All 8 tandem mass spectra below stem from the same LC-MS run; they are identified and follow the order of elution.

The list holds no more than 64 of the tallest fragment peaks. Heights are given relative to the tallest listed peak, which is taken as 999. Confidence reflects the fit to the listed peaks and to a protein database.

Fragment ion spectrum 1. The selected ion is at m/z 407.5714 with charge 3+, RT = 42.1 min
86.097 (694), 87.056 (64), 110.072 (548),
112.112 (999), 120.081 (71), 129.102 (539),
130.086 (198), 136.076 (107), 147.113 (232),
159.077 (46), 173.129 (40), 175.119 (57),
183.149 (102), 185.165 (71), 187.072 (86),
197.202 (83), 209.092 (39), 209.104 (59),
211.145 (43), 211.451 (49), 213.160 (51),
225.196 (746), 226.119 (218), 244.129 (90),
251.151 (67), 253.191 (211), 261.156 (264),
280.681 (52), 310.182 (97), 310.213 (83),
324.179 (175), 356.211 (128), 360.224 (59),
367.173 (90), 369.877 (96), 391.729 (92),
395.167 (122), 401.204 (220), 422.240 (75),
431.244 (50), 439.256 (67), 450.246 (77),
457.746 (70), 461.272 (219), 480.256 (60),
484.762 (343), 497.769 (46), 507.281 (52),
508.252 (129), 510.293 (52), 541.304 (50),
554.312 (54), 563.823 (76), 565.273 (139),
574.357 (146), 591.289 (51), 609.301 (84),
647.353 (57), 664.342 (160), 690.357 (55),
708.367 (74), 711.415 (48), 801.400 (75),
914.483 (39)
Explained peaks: 147.113 -> y1+ +K, 261.156 -> y2+ +N, 360.224 -> y3+ +V, 461.272 -> y4+ +T, 574.357 -> y5+ +I, 711.415 -> y6+ +H, 356.211 -> y6++, 391.729 -> y7++ +A, 484.762 -> y9++ +GE, 541.304 -> y10++ +L, 253.191 -> b2+ +(+26)-IL, 310.213 -> b3+ +G, 439.256 -> b4+ +E, 510.293 -> b5+ +A, 647.353 -> b6+ +H, 324.179 -> b6++, 431.244 -> b8++ +IT, 129.102 -> y1-H2O+, 130.086 -> y1-NH3+, 244.129 -> y2-NH3+, 422.240 -> b8-H2O++, 112.112 -> a1+, 225.196 -> a2+, 159.077 -> internal-GE-CO, 187.072 -> internal-GE, 209.104 -> internal-AH, 251.151 -> internal-HI, 395.167 -> internal-GEAH, 86.097 -> imm(L/I), 87.056 -> imm(N), 110.072 -> imm(H)
ID: (+26)-ILGEAHITVNK, probability 85%
Calculated mass: 1219.6925 Da; Mass error: -0.1 ppm; Bonds covered: 10 of 10; Species: Cupriavidus necator; Precursor neutral mass: 1219.692 Da

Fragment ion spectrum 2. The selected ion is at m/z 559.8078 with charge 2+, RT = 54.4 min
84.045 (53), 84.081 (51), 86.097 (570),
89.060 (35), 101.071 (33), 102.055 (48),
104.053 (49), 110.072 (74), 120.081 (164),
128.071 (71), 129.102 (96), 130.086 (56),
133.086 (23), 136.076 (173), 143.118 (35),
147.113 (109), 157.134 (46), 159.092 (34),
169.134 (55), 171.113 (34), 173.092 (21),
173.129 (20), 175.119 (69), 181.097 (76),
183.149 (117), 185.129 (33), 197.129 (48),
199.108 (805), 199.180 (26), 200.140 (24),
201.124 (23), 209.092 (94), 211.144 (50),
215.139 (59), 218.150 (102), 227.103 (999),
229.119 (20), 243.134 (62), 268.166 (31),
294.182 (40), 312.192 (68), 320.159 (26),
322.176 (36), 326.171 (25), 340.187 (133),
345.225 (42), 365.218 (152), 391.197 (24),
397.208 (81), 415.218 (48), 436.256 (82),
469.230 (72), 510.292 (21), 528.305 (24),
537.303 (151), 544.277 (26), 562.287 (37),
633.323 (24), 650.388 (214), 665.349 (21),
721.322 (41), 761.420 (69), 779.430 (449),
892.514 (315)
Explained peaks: 147.113 -> y1+ +K, 218.150 -> y2+ +A, 365.218 -> y3+ +F, 436.256 -> y4+ +A, 537.303 -> y5+ +T, 650.388 -> y6+ +L, 779.430 -> y7+ +E, 892.514 -> y8+ +I, 227.103 -> b2+ +(+26)-EA, 340.187 -> b3+ +I, 469.230 -> b4+ +E, 129.102 -> y1-H2O+, 130.086 -> y1-NH3+, 200.140 -> y2-H2O+, 201.124 -> y2-NH3+, 761.420 -> y7-H2O+, 209.092 -> b2-H2O+, 322.176 -> b3-H2O+, 665.349 -> b6-H2O+, 128.071 -> a1+, 199.108 -> a2+, 312.192 -> a3+, 157.134 -> internal-AI-CO, 173.092 -> internal-TA, 185.129 -> internal-AI, 197.129 -> internal-LT-H2O, 215.139 -> internal-LT, 243.134 -> internal-IE, 320.159 -> internal-TAF, 391.197 -> internal-TAFA, 415.218 -> internal-ELTA, 84.045 -> imm(E-H2O), 84.081 -> imm(K-NH3), 86.097 -> imm(L/I), 102.055 -> imm(E), 120.081 -> imm(F)
ID: (+26)-EAIELTAFAK, probability 85%
Calculated mass: 1117.6019 Da; Mass error: -0.8 ppm; Bonds covered: 8 of 9; Species: Cupriavidus necator; Precursor neutral mass: 1117.601 Da

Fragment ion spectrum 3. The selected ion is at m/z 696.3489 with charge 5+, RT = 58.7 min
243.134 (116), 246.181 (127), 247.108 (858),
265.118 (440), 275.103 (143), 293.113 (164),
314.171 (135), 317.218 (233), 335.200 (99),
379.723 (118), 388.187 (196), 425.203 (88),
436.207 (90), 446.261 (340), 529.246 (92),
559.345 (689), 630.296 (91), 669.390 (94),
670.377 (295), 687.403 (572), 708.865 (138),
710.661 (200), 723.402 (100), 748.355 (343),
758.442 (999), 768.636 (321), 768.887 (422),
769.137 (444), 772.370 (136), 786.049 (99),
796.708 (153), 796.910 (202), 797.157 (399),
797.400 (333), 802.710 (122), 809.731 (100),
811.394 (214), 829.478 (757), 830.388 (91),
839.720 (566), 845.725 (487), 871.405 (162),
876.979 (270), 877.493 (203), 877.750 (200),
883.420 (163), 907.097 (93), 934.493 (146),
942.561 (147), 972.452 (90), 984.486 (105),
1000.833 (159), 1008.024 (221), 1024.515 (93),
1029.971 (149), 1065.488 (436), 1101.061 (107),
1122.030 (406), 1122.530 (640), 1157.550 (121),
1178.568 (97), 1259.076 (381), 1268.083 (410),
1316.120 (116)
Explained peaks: 246.181 -> y2+ +VK, 317.218 -> y3+ +A, 446.261 -> y4+ +E, 559.345 -> y5+ +L, 687.403 -> y6+ +Q, 758.442 -> y7+ +A, 379.723 -> y7++, 829.478 -> y8+ +A, 942.561 -> y9+ +L, 876.979 -> y16++, 934.493 -> y17++ +D, 1008.024 -> y18++ +F, 1101.061 -> y19++ +W, 1000.833 -> y25+++, 1024.515 -> y26+++ +A, 293.113 -> b2+ +EY, 802.710 -> b19+++, 1268.083 -> b20++ +E, 845.725 -> b20+++, 883.420 -> b21+++ +L, 907.097 -> b22+++ +A, 669.390 -> y6-H2O+, 670.377 -> y6-NH3+, 335.200 -> y6-H2O++, 275.103 -> b2-H2O+, 388.187 -> b3-H2O+, 1259.076 -> b20-H2O++, 1316.120 -> b21-NH3++, 265.118 -> a2+, 243.134 -> internal-EL, 314.171 -> internal-ELA
ID: EYLADIDRYHWFDIRPADEELAAQLEAVK via the M+1 peak, probability 99%
Calculated mass: 3475.7048 Da; Bonds covered: 16 of 28; Species: Cupriavidus necator; Precursor neutral mass: 3476.708 Da (M+1 peak)

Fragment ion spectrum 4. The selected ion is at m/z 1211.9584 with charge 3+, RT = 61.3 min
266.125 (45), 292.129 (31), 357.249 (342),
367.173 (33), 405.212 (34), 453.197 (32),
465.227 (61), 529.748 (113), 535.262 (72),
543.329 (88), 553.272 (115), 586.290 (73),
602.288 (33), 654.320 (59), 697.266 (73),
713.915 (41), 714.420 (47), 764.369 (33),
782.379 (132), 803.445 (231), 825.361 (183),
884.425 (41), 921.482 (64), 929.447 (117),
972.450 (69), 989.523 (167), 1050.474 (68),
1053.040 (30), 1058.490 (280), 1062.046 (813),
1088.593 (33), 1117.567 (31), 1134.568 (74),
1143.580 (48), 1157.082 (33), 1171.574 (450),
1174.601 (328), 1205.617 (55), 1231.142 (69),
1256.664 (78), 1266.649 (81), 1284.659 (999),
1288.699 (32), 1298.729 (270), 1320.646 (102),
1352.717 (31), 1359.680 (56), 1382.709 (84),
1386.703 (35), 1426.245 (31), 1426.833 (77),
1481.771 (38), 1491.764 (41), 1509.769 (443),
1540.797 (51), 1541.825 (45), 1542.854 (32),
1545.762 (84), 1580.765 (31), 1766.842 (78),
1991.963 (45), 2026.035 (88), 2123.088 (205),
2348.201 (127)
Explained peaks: 357.249 -> y3+ +PIK, 543.329 -> y4+ +W, 803.445 -> y6+ +PY, 989.523 -> y7+ +W, 1088.593 -> y8+ +V, 1298.729 -> y10+ +PL, 1426.833 -> y11+ +K, 713.915 -> y11++, 2026.035 -> y16+, 2123.088 -> y17+ +P, 1062.046 -> y17++, 2348.201 -> y19+ +PQ, 1174.601 -> y19++, 1231.142 -> y20++ +L, 266.125 -> b3+ +HGA, 367.173 -> b4+ +T, 553.272 -> b6+ +SV, 654.320 -> b7+ +T, 782.379 -> b8+ +Q, 929.447 -> b9+ +F, 465.227 -> b9++, 1058.490 -> b10+ +E, 529.748 -> b10++, 1171.574 -> b11+ +L, 586.290 -> b11++, 1284.659 -> b12+ +L, 1509.769 -> b14+ +PQ, 1053.040 -> y17-H2O++, 1117.567 -> y18-NH3++, 535.262 -> b6-H2O+, 764.369 -> b8-H2O+, 1266.649 -> b12-H2O+, 1491.764 -> b14-H2O+, 1143.580 -> a11+, 1256.664 -> a12+, 1481.771 -> a14+, 1205.617 -> precursor-NH3+++, 453.197 -> internal-PPEE, 697.266 -> internal-PPEEED, 714.420 -> y11++ 13C
ID: HGATSVTQFELLPQPPEEEDKPLVWPYWPIK via the M+2 peak, probability 99%
Calculated mass: 3630.8399 Da; Bonds covered: 18 of 30; Species: Cupriavidus necator; Precursor neutral mass: 3632.853 Da (M+2 peak)

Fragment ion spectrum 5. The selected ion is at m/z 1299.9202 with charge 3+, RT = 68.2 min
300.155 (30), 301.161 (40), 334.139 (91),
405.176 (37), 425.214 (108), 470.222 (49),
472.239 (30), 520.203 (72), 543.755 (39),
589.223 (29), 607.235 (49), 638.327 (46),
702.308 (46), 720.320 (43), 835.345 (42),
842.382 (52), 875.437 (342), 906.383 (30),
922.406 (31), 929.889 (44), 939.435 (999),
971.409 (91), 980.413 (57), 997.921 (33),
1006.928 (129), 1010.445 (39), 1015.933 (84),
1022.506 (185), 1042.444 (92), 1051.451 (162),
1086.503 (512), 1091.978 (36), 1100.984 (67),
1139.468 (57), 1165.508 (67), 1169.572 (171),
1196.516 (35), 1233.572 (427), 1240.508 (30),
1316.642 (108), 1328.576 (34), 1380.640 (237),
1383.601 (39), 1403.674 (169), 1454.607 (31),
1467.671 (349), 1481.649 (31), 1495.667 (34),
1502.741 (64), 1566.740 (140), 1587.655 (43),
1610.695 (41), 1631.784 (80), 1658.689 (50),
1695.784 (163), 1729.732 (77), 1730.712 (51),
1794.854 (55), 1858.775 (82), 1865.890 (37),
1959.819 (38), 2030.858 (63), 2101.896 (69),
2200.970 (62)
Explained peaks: 425.214 -> y3+ +YSR, 638.327 -> y5+ +NV, 842.382 -> y7+ +GM(ox), 939.435 -> y8+ +P, 470.222 -> y8++, 1086.503 -> y9+ +F, 543.755 -> y9++, 1233.572 -> y10+ +F, 1380.640 -> y11+ +F, 1467.671 -> y12+ +S, 1566.740 -> y13+ +V, 1695.784 -> y14+ +E, 1794.854 -> y15+ +V, 1865.890 -> y16+ +A, 334.139 -> b3+ +ADF, 405.176 -> b4+ +A, 520.203 -> b5+ +D, 607.235 -> b6+ +S, 720.320 -> b7+ +I, 835.345 -> b8+ +D, 906.383 -> b9+ +A, 1328.576 -> b13+, 1587.655 -> b16+ +GSD, 1658.689 -> b17+ +A, 1729.732 -> b18+ +A, 1858.775 -> b19+ +E, 929.889 -> b19++, 1959.819 -> b20+ +T, 980.413 -> b20++, 2030.858 -> b21+ +A, 1015.933 -> b21++, 2101.896 -> b22+ +A, 1051.451 -> b22++, 2200.970 -> b23+ +V, 1100.984 -> b23++, 1165.508 -> b24++ +E, 875.437 -> y8-CH4SO+, 922.406 -> y8-NH3+, 1022.506 -> y9-CH4SO+, 1169.572 -> y10-CH4SO+, 1316.642 -> y11-CH4SO+, 1403.674 -> y12-CH4SO+, 1502.741 -> y13-CH4SO+, 1631.784 -> y14-CH4SO+, 589.223 -> b6-H2O+, 702.308 -> b7-H2O+, 1454.607 -> b15-H2O+, 971.409 -> b20-H2O++, 1006.928 -> b21-H2O++, 1042.444 -> b22-H2O++, 1091.978 -> b23-H2O++, 300.155 -> internal-IDA
ID: ADFADSIDAN(deam)AVHGSDAAETAAVEVSFFFPGM(ox)NVYSR via the M+2 peak, probability 90%
Calculated mass: 3894.7319 Da; Bonds covered: 25 of 36; Species: Cupriavidus necator; Precursor neutral mass: 3896.739 Da (M+2 peak)

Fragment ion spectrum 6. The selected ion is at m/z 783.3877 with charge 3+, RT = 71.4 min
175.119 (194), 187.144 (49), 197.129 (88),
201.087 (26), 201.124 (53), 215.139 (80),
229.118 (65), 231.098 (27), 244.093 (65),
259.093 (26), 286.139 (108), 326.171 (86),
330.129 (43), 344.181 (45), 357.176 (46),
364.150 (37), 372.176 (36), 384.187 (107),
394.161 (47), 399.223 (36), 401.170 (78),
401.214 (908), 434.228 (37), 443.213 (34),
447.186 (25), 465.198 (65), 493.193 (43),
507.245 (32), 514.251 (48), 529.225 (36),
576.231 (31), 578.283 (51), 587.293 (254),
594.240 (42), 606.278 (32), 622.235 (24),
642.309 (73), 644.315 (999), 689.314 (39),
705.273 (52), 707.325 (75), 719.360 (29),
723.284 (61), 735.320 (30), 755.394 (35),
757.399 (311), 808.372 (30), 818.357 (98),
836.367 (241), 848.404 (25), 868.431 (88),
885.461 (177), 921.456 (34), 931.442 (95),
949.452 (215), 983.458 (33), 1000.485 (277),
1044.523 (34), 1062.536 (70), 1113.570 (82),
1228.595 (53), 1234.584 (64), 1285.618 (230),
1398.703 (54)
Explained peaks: 175.119 -> y1+ +R, 401.214 -> y3+ +PE, 587.293 -> y4+ +W, 644.315 -> y5+ +G, 757.399 -> y6+ +L, 885.461 -> y7+ +Q, 1000.485 -> y8+ +D, 1113.570 -> y9+ +L, 1228.595 -> y10+ +D, 1285.618 -> y11+ +G, 1398.703 -> y12+ +L, 215.139 -> b2+ +IT, 344.181 -> b3+ +E, 507.245 -> b4+ +Y, 578.283 -> b5+ +A, 707.325 -> b6+ +E, 836.367 -> b7+ +E, 949.452 -> b8+ +L, 1062.536 -> b9+ +L, 1234.584 -> b11+ +GD, 384.187 -> y3-NH3+, 868.431 -> y7-NH3+, 434.228 -> y7-H2O++, 983.458 -> y8-NH3+, 197.129 -> b2-H2O+, 326.171 -> b3-H2O+, 689.314 -> b6-H2O+, 818.357 -> b7-H2O+, 931.442 -> b8-H2O+, 1044.523 -> b9-H2O+, 187.144 -> a2+, 808.372 -> a7+, 921.456 -> a8+, 201.087 -> internal-AE, 201.124 -> internal-DL-CO, 229.118 -> internal-DL, 231.098 -> internal-TE, 244.093 -> internal-DQ, 259.093 -> internal-EE, 286.139 -> internal-LGD, 330.129 -> internal-AEE, 357.176 -> internal-LDQ, 364.150 -> internal-EYA, 372.176 -> internal-EEL, 394.161 -> internal-TEY, 399.223 -> internal-LLGD, 443.213 -> internal-AEEL, 465.198 -> internal-TEYA, 493.193 -> internal-EYAE
ID: ITEYAEELLGDLDQLGWPER via the M+1 peak, probability 99%
Calculated mass: 2346.1380 Da; Bonds covered: 17 of 19; Species: Cupriavidus necator; Precursor neutral mass: 2347.141 Da (M+1 peak)

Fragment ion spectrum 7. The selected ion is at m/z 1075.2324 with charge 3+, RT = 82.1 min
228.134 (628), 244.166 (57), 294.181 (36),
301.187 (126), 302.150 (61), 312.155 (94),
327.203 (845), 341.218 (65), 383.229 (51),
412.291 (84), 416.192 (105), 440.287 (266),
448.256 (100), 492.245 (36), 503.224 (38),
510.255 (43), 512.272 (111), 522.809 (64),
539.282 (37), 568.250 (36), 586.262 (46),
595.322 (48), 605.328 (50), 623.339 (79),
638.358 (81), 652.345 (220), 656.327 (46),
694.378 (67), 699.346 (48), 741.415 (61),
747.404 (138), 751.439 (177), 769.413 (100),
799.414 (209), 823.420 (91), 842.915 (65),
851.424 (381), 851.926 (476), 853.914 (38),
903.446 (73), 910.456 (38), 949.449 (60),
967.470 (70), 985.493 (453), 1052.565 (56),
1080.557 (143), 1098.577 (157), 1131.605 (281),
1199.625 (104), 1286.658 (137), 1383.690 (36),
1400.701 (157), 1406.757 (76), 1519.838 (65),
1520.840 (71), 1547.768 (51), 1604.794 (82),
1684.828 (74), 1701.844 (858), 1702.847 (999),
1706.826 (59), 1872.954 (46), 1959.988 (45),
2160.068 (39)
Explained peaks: 244.166 -> y2+ +PK, 301.187 -> y3+ +G, 448.256 -> y4+ +F, 595.322 -> y5+ +F, 652.345 -> y6+ +G, 799.414 -> y7+ +F, 985.493 -> y8+ +W, 1098.577 -> y9+ +I, 1199.625 -> y10+ +T, 1286.658 -> y11+ +S, 1400.701 -> y12+ +N, 1547.768 -> y13+ +F, 1604.794 -> y14+ +G, 1701.844 -> y15+ +P, 851.424 -> y15++, 228.134 -> b2+ +VQ, 327.203 -> b3+ +V, 440.287 -> b4+ +I, 751.439 -> b7+ +PDV, 1406.757 -> b14+, 1519.838 -> b15+ +L, 1684.828 -> y15-NH3+, 842.915 -> y15-NH3++, 412.291 -> a4+, 302.150 -> internal-PGF, 312.155 -> internal-PDV, 341.218 -> internal-QVI, 383.229 -> internal-PTIA, 416.192 -> internal-PGFN, 503.224 -> internal-PGFNS, 510.255 -> internal-PDVPT, 512.272 -> internal-PTIAE, 623.339 -> internal-PDVPTI, 851.926 -> y15++ 13C, 1520.840 -> b15+ 13C, 1702.847 -> y15+ 13C
ID: VQVIPDVPTIAESGLPGFNSTIWFGFFGPK via the M+3 peak, probability 99%
Calculated mass: 3219.6645 Da; Bonds covered: 19 of 29; Species: Cupriavidus necator; Precursor neutral mass: 3222.675 Da (M+3 peak)

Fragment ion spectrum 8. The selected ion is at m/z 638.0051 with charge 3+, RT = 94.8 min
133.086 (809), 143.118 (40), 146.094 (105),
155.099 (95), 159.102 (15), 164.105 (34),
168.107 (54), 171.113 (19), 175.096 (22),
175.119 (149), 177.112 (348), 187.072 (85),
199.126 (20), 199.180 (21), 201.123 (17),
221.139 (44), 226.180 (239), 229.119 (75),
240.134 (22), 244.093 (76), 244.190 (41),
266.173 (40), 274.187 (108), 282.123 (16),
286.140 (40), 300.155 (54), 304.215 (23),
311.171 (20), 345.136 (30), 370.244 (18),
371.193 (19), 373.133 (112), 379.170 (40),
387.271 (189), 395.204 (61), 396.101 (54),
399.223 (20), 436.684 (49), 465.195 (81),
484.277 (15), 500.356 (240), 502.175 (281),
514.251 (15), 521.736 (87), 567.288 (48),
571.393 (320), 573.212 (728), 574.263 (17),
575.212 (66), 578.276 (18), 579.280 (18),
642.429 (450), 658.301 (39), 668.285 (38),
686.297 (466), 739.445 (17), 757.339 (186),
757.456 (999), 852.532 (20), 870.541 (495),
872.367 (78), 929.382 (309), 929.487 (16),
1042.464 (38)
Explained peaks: 175.119 -> y1+ +R, 274.187 -> y2+ +V, 387.271 -> y3+ +L, 500.356 -> y4+ +L, 571.393 -> y5+ +A, 642.429 -> y6+ +A, 757.456 -> y7+ +D, 870.541 -> y8+ +L, 373.133 -> b2+ +(+26)-C(cam)W, 502.175 -> b3+ +E, 573.212 -> b4+ +A, 686.297 -> b5+ +L, 757.339 -> b6+ +A, 872.367 -> b7+ +D, 929.382 -> b8+ +G, 1042.464 -> b9+ +L, 370.244 -> y3-NH3+, 739.445 -> y7-H2O+, 852.532 -> y8-H2O+, 668.285 -> b5-H2O+, 345.136 -> a2+, 658.301 -> a5+, 143.118 -> internal-GL-CO, 171.113 -> internal-GL, 187.072 -> internal-AD, 201.123 -> internal-LD-CO, 229.119 -> internal-LD, 244.093 -> internal-ADG, 286.140 -> internal-DGL, 300.155 -> internal-LAD, 371.193 -> internal-ALAD, 399.223 -> internal-DGLL
ID: (+26)-C(cam)WEALADGLLDAALLVR, probability 85%
Calculated mass: 1910.9924 Da; Mass error: +0.5 ppm; Bonds covered: 15 of 16; Species: Cupriavidus necator; Precursor neutral mass: 1910.993 Da

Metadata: organism=Cupriavidus necator H16. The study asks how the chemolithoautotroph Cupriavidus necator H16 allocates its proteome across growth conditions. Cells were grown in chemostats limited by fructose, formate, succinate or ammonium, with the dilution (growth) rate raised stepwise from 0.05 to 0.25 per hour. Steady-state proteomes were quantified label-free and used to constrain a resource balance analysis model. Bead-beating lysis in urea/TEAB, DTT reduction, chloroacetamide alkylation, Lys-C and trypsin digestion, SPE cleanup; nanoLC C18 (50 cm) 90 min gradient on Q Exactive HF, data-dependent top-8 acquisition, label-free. Sample details: strain: H16 (DSM 428); genome: GCA_000009285.2; material: whole cells; setting: chemostat steady state; medium: minimal medium, ammonium limitation (fructose carbon source); dilution rate: 0.25 per hour. Digested with trypsin. Instrument: Q Exactive HF (fragmentation by HCD).